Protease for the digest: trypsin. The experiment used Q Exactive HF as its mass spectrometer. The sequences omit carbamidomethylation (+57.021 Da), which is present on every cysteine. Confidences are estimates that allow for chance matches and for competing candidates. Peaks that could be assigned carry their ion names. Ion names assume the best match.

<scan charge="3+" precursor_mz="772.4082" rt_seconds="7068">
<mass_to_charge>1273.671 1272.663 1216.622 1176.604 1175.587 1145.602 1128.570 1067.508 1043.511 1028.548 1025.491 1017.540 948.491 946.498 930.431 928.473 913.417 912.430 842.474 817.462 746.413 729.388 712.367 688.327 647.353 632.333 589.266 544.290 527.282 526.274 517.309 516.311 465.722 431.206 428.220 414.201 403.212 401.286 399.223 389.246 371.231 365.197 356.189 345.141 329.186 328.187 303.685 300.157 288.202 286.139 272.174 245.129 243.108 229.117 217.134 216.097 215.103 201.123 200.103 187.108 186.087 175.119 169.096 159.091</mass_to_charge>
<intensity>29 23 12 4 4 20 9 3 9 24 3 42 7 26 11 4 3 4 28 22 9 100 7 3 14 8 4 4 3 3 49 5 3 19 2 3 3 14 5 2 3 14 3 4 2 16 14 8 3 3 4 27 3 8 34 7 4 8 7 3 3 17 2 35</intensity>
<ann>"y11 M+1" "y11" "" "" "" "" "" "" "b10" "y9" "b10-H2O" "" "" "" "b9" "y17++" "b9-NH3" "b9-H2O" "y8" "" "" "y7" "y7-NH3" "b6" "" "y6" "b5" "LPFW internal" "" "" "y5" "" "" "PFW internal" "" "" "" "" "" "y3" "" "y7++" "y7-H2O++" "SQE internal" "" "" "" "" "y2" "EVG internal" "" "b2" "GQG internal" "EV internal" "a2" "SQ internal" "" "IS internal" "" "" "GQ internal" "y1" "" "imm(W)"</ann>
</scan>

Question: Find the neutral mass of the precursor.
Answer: Take the m/z, subtract 1.00728, multiply what remains by 3, and you get 2314.203 Da.

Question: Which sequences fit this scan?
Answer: MISQEVGQGLPFWLPDGATIR
Estimated confidence: high, 90%

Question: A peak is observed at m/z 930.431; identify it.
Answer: Peak at m/z 930.431, assigned b9: the first 9 residues (MISQEVGQG), charge 1+.

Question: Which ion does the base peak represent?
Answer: m/z 729.388 = y7; the last 7 residues (PDGATIR), charge 1+.

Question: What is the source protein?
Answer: Threonine--tRNA ligase (thrS, Q8DT12), residues 254 to 274.